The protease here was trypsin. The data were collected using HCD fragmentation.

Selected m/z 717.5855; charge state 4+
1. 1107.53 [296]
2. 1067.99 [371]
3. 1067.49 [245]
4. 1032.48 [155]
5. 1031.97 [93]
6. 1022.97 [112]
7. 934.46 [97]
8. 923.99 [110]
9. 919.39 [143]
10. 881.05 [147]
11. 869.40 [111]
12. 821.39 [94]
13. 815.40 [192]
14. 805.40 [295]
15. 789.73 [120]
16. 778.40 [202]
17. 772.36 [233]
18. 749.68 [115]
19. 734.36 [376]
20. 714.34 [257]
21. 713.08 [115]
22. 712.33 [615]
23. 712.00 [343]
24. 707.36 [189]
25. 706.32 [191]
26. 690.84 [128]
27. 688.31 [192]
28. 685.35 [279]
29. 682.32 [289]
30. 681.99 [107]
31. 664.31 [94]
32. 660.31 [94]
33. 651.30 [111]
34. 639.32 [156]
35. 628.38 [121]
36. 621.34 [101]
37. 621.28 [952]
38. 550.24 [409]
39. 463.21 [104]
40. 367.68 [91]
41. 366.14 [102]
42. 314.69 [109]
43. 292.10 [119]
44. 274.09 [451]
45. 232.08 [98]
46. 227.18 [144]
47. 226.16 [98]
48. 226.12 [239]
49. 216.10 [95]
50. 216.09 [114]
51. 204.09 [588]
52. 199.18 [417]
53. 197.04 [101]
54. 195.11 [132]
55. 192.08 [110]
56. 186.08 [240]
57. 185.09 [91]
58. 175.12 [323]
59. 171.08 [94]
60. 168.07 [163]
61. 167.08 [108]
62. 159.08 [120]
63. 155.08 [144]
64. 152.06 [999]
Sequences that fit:
1. IIGNNGQIHYDHQNDGASQALASC[Carbamidomethyl]QR - 90%
Mods: carbamidomethylation on C24
Explained intensity: 42%
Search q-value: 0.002
Matched peaks:
175.12  y1
199.18  a2
216.10  internal-GAS
227.18  b2
367.68  y6^2
463.21  y3
550.24  y4
621.28  y5
688.31  b19^3
712.00  b20^3
712.33  b20^3 13C
713.08  prec-18^4
734.36  y6
749.68  b21^3
805.40  y7
881.05  y24^3
1022.97  b19-18^2
1031.97  b19^2
1032.48  b19^2 13C
1067.49  b20^2
1067.99  b20^2 13C